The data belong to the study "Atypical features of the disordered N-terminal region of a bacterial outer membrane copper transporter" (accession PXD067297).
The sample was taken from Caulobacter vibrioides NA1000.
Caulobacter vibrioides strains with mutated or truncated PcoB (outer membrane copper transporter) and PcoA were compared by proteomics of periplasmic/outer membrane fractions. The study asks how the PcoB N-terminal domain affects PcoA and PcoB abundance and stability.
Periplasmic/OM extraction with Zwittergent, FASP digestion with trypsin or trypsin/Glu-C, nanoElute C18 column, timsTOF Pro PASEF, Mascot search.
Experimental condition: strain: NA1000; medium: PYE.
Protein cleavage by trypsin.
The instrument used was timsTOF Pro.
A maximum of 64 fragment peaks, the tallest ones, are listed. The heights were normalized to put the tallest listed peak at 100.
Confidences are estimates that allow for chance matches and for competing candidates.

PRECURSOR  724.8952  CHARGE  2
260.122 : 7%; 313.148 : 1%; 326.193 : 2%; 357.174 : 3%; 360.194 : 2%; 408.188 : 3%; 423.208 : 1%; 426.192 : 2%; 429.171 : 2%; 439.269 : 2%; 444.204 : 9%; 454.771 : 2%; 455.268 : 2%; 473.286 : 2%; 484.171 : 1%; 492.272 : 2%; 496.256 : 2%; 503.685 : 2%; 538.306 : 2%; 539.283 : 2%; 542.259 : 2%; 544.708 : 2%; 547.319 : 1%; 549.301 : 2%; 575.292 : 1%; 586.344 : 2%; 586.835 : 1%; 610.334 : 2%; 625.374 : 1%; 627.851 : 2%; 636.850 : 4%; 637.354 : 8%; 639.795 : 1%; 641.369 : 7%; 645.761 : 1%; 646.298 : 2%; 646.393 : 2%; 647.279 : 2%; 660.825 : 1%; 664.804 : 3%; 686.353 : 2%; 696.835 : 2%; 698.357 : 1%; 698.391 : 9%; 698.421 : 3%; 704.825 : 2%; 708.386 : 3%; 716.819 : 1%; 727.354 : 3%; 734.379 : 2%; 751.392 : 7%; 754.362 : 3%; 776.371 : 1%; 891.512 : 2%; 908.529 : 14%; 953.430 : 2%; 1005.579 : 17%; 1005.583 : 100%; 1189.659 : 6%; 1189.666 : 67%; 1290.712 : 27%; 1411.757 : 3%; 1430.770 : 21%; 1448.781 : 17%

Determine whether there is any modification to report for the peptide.
No, there is none to report.

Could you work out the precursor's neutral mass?
The neutral mass is 1447.776 Da, from (m/z − 1.00728) × 2.

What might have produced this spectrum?
1. SATPSPPIGPALGQR, 99%

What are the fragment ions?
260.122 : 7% b(3); 313.148 : 1% ?; 326.193 : 2% ?; 357.174 : 3% b(4); 360.194 : 2% y(3); 408.188 : 3% ?; 423.208 : 1% ?; 426.192 : 2% b(5)-18; 429.171 : 2% ?; 439.269 : 2% ?; 444.204 : 9% b(5); 454.771 : 2% y(9)^2; 455.268 : 2% y(4)-18; 473.286 : 2% y(4); 484.171 : 1% ?; 492.272 : 2% ?; 496.256 : 2% ?; 503.685 : 2% ?; 538.306 : 2% y(11)-17^2; 539.283 : 2% ?; 542.259 : 2% ?; 544.708 : 2% ?; 547.319 : 1% ?; 549.301 : 2% int PSPPIG; 575.292 : 1% ?; 586.344 : 2% ?; 586.835 : 1% y(12)-17^2; 610.334 : 2% ?; 625.374 : 1% ?; 627.851 : 2% ?; 636.850 : 4% y(13)-18^2; 637.354 : 8% y(13)-17^2; 639.795 : 1% ?; 641.369 : 7% y(6); 645.761 : 1% ?; 646.298 : 2% ?; 646.393 : 2% ?; 647.279 : 2% ?; 660.825 : 1% ?; 664.804 : 3% ?; 686.353 : 2% ?; 696.835 : 2% ?; 698.357 : 1% ?; 698.391 : 9% y(7); 698.421 : 3% ?; 704.825 : 2% ?; 708.386 : 3% ?; 716.819 : 1% ?; 727.354 : 3% ?; 734.379 : 2% ?; 751.392 : 7% b(8); 754.362 : 3% ?; 776.371 : 1% ?; 891.512 : 2% y(9)-17; 908.529 : 14% y(9); 953.430 : 2% ?; 1005.579 : 17% ?; 1005.583 : 100% y(10); 1189.659 : 6% ?; 1189.666 : 67% y(12); 1290.712 : 27% y(13); 1411.757 : 3% ?; 1430.770 : 21% ?; 1448.781 : 17% parent

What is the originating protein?
Large ribosomal subunit protein uL11 (rplK, B8H0P4), residues 17 to 31.

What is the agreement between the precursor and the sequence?
With a calculated m/z of 724.8964, the error comes to -1.7 ppm.

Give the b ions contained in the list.
b3, b4, b5 and b8.

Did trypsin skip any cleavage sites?
The peptide contains none.